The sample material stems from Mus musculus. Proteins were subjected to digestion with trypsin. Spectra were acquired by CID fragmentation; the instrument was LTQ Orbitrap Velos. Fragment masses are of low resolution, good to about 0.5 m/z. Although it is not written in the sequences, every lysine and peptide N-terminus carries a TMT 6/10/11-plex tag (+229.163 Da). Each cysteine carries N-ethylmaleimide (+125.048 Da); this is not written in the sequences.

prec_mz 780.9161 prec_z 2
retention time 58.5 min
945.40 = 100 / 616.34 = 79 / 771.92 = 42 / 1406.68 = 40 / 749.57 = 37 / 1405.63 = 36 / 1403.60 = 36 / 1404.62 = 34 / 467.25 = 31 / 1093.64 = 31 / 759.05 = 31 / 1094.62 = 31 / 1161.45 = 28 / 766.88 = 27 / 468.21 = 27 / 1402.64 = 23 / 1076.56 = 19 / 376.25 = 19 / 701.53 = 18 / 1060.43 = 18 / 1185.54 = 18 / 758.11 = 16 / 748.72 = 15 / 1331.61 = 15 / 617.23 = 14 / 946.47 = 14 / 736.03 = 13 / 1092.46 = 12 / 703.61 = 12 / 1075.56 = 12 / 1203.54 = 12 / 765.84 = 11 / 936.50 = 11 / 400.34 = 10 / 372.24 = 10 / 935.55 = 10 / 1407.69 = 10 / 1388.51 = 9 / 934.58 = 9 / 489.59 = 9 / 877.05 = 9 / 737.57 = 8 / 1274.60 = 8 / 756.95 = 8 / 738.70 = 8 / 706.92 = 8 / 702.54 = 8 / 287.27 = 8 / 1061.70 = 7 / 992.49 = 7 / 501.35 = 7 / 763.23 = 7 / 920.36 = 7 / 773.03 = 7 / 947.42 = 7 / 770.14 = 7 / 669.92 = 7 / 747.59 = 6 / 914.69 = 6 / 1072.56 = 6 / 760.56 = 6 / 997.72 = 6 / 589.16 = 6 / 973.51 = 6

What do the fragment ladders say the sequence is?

Neutral precursor mass: 1559.818 Da, from m/z 780.9161 at charge 2+.

y-ion series, C-terminus onward, starting at 19.018 (water plus a proton):
y1 376.25: +357.23 = K(+229.16)
y(n) 945.40: +569.15 = a gap that this step does not resolve
y(n) 1060.43: +115.03 = D
y(n) 1161.45: +101.02 = T
y(n) 1274.60: +113.15 = L/I
Whole peptide (MH+) minus the last y ion: 286.22 = G with the terminal +229.16

The b-ion series, read from the N-terminus, with a start of 1.007 (one proton):
b1 287.27: +286.26 = G with the terminal +229.16
b2 400.34: +113.07 = L/I
b3 501.35: +101.01 = T
b4 616.34: +114.99 = D
b6 1072.56: +456.22 = a gap that could be C(+125.05) + C(+125.05), or K(+229.16) + V
b7 1185.54: +112.98 = L/I
From the last b ion to the whole peptide (MH+, less water): 357.27 = K(+229.16)

Sequence with mass gaps: GLTD[gap 456.22]LK. Leu and Ile weigh the same, so both are written L.

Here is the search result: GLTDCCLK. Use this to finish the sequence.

Gap 456.22 -> C(nem)C(nem) (456.114)
Calculated mass 1559.809 Da; observed 1559.818 Da.

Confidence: very high, 98%
Fragment annotation:
376.25  y1+
945.40  y4+
1060.43  y5+
1161.45  y6+
1274.60  y7+
287.27  b1+
400.34  b2+
501.35  b3+
616.34  b4+
1072.56  b6+
1185.54  b7+
372.24  a2+
771.92  parent-H2O++
617.23  b4+ 13C
946.47  y4+ 13C